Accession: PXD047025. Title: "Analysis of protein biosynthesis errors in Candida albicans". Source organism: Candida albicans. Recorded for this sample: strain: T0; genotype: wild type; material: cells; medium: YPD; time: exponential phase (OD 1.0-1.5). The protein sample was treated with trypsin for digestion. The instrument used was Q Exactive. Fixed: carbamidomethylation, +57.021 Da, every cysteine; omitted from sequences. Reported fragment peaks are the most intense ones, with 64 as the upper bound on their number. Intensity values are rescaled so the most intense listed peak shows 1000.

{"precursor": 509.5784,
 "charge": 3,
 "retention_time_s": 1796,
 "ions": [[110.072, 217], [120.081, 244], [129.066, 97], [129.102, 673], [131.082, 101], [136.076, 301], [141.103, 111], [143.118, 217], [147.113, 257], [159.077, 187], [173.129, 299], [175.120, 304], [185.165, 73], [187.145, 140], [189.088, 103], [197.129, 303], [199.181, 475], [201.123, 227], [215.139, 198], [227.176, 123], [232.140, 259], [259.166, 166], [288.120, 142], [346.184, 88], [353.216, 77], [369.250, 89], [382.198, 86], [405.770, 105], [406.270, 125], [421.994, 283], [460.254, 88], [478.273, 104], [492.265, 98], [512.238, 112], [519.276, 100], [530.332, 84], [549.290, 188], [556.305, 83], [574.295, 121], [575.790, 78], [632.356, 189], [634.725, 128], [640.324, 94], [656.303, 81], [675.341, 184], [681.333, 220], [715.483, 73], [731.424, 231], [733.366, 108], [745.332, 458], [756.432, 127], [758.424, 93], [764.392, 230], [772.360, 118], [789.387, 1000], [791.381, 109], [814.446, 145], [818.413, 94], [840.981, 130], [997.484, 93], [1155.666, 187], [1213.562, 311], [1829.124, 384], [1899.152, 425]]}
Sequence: EIASEDEIKSYDK, 0.90
Mods: none
Molecular formula: C65H103N15O27
Error: -0.9 ppm
Explained intensity: 17%
Bonds covered: 5 of 12
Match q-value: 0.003
Protein: Pyruvate dehydrogenase E1 component subunit alpha (PDA1, Q5A0Z9)
Residues: 328-340
Taxon: Candida albicans
Observed mass: 1525.713 Da
Order not shown by the fragments: E1-A3, S4-E5, D6-I8, S10-D12
Peak labels:
* 129.10 = y1-H2O
* 136.08 = imm. Y
* 147.11 = y1
* 215.14 = a2
* 512.24 = y4
* 640.32 = y5
* 997.48 = y8
* 1213.56 = y10
Likely interfering peptide: LLNTNIDGR [z=2] - y1 175.12, b2 227.18, y2 232.14, y4 460.25, y5 574.30, y6 675.34, y7 789.39